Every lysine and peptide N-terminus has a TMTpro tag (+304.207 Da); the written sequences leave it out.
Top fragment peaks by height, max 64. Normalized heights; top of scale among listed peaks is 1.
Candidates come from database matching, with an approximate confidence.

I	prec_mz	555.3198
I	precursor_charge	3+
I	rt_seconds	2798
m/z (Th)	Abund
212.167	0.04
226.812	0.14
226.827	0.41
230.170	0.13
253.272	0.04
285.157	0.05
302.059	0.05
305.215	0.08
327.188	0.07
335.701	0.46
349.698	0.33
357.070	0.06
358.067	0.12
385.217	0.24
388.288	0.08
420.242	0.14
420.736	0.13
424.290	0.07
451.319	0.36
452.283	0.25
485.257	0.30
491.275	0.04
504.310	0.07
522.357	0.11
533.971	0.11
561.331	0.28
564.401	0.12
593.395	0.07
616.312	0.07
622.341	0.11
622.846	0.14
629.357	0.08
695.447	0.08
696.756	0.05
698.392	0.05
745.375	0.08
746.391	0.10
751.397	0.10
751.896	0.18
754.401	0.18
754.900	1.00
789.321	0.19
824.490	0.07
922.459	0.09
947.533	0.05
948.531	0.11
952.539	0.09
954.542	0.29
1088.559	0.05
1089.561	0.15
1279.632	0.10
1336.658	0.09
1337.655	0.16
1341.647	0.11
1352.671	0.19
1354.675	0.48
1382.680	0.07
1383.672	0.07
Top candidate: AQGHAAEMLK, 99%
Calculated monoisotopic mass: 1662.9373 Da | Matched intensity: 24% | Bonds covered: 8 of 9 | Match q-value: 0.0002 | Source protein: thioredoxin-dependent peroxiredoxin (bcp, Q6MM40) | Residues: 142-151 | Protein's organism: Bdellovibrio bacteriovorus | Stretches of unproven order: A1-Q2
Assigned peaks:
y1	451.319
b4^2	349.698
b7^2	485.257
b3	561.331
b5^2	385.217
b6^2	420.736
y2	564.401
intact tag	305.215
y3	695.447
y4	824.490
b2	504.310
b4	698.392

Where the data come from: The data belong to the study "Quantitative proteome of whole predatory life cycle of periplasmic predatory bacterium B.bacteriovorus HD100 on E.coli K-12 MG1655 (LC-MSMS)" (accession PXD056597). Taxon: Bdellovibrio bacteriovorus HD100. Enzymatic digestion was performed using trypsin. What were the spectra measured on? Orbitrap Fusion Lumos.